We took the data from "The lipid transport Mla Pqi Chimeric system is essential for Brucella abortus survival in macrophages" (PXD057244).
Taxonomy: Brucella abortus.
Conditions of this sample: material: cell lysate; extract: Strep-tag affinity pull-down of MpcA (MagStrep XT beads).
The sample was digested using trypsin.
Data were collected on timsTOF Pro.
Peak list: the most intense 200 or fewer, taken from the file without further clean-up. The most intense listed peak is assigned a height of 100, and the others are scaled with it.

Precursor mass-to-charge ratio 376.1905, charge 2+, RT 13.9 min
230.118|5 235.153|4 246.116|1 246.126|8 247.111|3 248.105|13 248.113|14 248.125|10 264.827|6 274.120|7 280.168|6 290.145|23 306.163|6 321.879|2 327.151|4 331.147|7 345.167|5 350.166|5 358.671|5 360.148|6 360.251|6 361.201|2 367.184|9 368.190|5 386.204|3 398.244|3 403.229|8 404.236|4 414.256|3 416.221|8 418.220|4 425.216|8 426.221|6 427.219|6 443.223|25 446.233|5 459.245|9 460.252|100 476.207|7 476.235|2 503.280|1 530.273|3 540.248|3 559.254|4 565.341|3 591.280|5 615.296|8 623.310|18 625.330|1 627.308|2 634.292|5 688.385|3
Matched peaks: 290.145 -> y2; 460.252 -> y4; 623.310 -> y5; 443.223 -> y4-17; 274.120 -> b3-18; 559.254 -> b6-18; 367.184 -> parent-18^2
Candidate: AGYAVDR [very likely, 85%]
Formula: C32H50N10O11
Monoisotopic mass: 750.3661 Da
Matched intensity: 44%
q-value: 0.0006
Protein match: Outer membrane protein, hypothetical (BruAb1_0116, F8WJU4)
Protein positions: 134-140
Taxon: Brucella abortus